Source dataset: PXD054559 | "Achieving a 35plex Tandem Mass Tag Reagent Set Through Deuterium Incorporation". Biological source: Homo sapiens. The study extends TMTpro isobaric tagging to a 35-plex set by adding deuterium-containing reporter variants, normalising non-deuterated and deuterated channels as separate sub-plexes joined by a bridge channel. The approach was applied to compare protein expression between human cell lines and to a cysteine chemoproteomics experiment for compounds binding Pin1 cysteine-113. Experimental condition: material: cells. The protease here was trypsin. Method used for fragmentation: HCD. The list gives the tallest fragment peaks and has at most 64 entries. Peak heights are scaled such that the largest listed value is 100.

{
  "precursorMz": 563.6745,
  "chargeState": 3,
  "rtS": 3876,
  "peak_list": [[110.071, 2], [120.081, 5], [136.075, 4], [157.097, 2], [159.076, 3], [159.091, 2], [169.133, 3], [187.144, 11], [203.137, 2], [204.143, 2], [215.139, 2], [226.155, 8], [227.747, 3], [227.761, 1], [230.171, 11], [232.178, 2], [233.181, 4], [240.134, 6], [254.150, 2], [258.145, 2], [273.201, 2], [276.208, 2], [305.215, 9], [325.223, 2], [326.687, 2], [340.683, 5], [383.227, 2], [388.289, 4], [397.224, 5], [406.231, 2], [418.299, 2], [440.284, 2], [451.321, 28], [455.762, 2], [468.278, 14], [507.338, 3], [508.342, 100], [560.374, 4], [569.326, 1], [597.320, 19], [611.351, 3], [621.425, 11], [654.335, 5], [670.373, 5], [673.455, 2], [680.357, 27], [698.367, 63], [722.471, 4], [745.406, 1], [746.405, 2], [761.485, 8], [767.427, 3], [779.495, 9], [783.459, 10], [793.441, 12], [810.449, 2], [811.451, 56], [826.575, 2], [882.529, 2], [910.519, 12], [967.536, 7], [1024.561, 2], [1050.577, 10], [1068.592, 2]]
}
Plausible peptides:
- (tmtpro)-YETLVGTIGK(tmtpro) (confidence 99%)
Modified residues: a TMTpro tag on the N-terminus and a TMTpro tag on K10
Elemental formula: C65[13C]14H131N13[15N]4O22
Calculated monoisotopic mass: 1688.0006 Da
Share of listed intensity explained: 81%
Cleavages seen: 9 of 9
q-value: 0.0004
Protein match: M-phase phosphoprotein 6 (MPHOSPH6, Q99547)
Organism: Homo sapiens
Observed mass: 1688.002 Da
Ion assignments:
mz,ion
451.321,y1
508.342,y2
621.425,y3
722.471,y4
779.495,y5
468.278,b1
597.320,b2
698.367,b3
811.451,b4
910.519,b5
967.536,b6
1068.592,b7
761.485,y5-H2O
680.357,b3-H2O
793.441,b4-H2O
1050.577,b7-H2O
440.284,a1
569.326,a2
670.373,a3
783.459,a4
882.529,a5
157.097,int(VG)
159.076,int(GT)
187.144,int(TL-CO)
215.139,int(TL)
240.134,int(VGT-H2O)
258.145,int(VGT)
136.075,immonium Y
305.215,cleaved tag